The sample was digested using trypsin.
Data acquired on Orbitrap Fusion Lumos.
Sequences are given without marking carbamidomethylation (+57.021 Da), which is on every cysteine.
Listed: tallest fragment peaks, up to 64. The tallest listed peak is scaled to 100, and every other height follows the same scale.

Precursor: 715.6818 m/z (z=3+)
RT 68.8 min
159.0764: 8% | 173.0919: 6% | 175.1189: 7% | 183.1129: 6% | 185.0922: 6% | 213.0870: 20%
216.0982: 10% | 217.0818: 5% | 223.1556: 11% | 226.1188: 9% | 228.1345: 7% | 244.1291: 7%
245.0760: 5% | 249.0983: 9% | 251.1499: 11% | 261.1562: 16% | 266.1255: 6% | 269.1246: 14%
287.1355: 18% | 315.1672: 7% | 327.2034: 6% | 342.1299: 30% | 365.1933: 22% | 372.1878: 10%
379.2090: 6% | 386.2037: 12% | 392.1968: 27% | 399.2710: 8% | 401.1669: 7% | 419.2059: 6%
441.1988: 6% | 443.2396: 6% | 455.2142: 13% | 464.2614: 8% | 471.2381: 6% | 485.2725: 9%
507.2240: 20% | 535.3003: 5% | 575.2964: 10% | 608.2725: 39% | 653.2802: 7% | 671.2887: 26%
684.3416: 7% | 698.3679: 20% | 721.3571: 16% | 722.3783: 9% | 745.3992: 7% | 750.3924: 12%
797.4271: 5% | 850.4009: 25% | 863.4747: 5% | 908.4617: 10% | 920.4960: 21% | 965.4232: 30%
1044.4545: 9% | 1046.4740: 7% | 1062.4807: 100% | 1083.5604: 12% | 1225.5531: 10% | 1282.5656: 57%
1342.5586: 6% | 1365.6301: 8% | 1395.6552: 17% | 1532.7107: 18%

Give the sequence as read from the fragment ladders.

The precursor's neutral mass is 2144.024 Da, given m/z 715.6818 and charge 3+.

y ions, from the C-terminus, starting at water plus a proton (19.018):
y2 261.1562: +242.1384 = a gap that could be E + L/I, or K + N
y3 392.1968: +131.0406 = M
y4 507.2240: +115.0272 = D
y5 608.2725: +101.0485 = T
y6 721.3571: +113.0846 = L/I
y7 850.4009: +129.0438 = E
y8 965.4232: +115.0223 = D
y9 1062.4807: +97.0575 = P
y10 1225.5531: +163.0724 = Y
y11 1282.5656: +57.0125 = G
y12 1395.6552: +113.0896 = L/I
y13 1532.7107: +137.0555 = H
Whole peptide (MH+) minus the last y ion: 612.32 = a gap (residues unknown)

Stepping through the b ions from the N-terminus, beginning from a proton (1.007):
b2 159.0764: +158.0691 = a gap that could be A + S, or G + T
b3 287.1355: +128.0591 = Q
b4 386.2037: +99.0682 = V
b5 485.2725: +99.0688 = V
b7 750.3924: +265.1199 = a gap that could be H + Q
b8 863.4747: +113.0823 = L/I
b9 920.4960: +57.0213 = G
b10 1083.5604: +163.0644 = Y

Given the precursor mass, the b ion at 485.2725 and the y ion at 1532.7107 break bonds that are 128.05 apart: Q

That gives [158.0691]QVVQHLGYPDELTDM[242.1384]; these steps do not settle the rest. Read L as L or I.

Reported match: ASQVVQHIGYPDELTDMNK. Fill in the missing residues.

The gap of 158.0691 is AS, calculated 158.069.
The gap of 242.1384 is NK, calculated 242.138.
The peptide's calculated mass is 2144.021 Da.

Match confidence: almost certain, 99%
Peak assignments:
ion	m/z
y2+	261.1562
y3+	392.1968
y4+	507.2240
y5+	608.2725
y6+	721.3571
y7+	850.4009
y8+	965.4232
y9+	1062.4807
y10+	1225.5531
y11+	1282.5656
y12+	1395.6552
y13+	1532.7107
b2+	159.0764
b3+	287.1355
b4+	386.2037
b5+	485.2725
b7+	750.3924
b8+	863.4747
b9+	920.4960
b10+	1083.5604
y2-NH3+	244.1291
b3-H2O+	269.1246
PD-CO internal	185.0922
PD internal	213.0870
SQ internal	216.0982
TD internal	217.0818
HI-CO internal	223.1556
QV internal	228.1345
DE internal	245.0760
HI internal	251.1499
QH internal	266.1255
SQV internal	315.1672
QVV internal	327.2034
PDE internal	342.1299
VQH internal	365.1933
QHI internal	379.2090
PDEL internal	455.2142
VVQH internal	464.2614
HIGY internal	471.2381
PDELTD internal	671.2887